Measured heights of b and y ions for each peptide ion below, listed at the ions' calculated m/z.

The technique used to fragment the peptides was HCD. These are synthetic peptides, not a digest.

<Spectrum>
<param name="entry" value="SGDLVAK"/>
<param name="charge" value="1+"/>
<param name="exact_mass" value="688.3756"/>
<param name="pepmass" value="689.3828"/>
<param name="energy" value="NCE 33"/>
<mz>145.061 147.113 218.150 260.088 317.218 373.172 430.302 472.240 543.277 545.329</mz>
<intensity>5 17 45 100 32 78 17 27 9 3</intensity>
<annotation>"b2" "y1" "y2" "b3" "y3" "b4" "y4" "b5" "b6" "y5"</annotation>
</Spectrum>

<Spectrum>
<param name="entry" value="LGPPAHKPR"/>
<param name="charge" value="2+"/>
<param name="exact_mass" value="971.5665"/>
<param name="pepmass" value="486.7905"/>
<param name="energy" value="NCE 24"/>
<mz>171.113 175.119 272.172 353.211 365.218 400.267 401.738 430.248 537.326 573.314 701.409 705.415 802.468</mz>
<intensity>2 2 4 5 2 2 100 32 4 2 3 20 2</intensity>
<annotation>"b2" "y1" "y2" "y6^2" "b4" "y3" "y7^2" "y8^2" "y4" "b6" "b7" "y6" "y7"</annotation>
</Spectrum>

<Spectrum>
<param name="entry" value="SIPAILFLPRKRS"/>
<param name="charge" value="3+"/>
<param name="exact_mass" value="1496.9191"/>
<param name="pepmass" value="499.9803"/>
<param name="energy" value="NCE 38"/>
<mz>201.123 262.151 322.204 369.213 378.746 390.246 452.280 508.822 565.364 600.882 643.400 649.409 756.484 903.552 1016.636</mz>
<intensity>11 1 2 1 2 2 13 34 69 94 4 100 2 3 1</intensity>
<annotation>"b2" "y2" "y5^2" "b4" "y6^2" "y3" "y7^2" "y8^2" "y9^2" "y10^2" "y5" "y11^2" "y6" "y7" "y8"</annotation>
</Spectrum>

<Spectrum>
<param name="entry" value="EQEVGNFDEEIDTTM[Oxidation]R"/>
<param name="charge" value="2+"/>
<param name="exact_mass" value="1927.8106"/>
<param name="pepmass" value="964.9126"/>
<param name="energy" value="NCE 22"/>
<mz>175.119 258.108 322.154 387.151 423.202 486.219 524.250 543.241 639.277 657.284 752.361 771.841 804.352 836.362 881.403 900.391 1010.446 1048.422 1125.473 1177.464 1272.541 1290.548 1386.584 1443.606 1542.674</mz>
<intensity>5 16 8 34 30 31 28 5 100 15 36 30 15 54 33 4 27 5 61 4 47 12 17 75 15</intensity>
<annotation>"y1" "b2" "y2" "b3" "y3" "b4" "y4" "b5" "y5" "b6" "y6" "y13^2" "b7" "y14^2" "y7" "y15^2" "y8" "b9" "y9" "b10" "y10" "b11" "y11" "y12" "y13"</annotation>
</Spectrum>

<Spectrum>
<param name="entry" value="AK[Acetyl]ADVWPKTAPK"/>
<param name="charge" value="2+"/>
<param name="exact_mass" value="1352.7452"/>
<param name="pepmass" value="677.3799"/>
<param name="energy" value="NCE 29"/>
<mz>147.113 242.150 244.166 313.187 315.203 357.184 416.250 428.214 463.777 527.282 544.345 556.809 641.398 641.861 713.362 827.477 926.546 1041.573 1110.594 1112.610</mz>
<intensity>10 93 40 26 9 7 8 19 2 15 3 14 73 18 14 55 22 44 16 100</intensity>
<annotation>"y1" "b2" "y2" "b3" "y3" "b6^2" "y4" "b4" "y8^2" "b5" "y5" "y10^2" "y6" "y11^2" "b6" "y7" "y8" "y9" "b10" "y10"</annotation>
</Spectrum>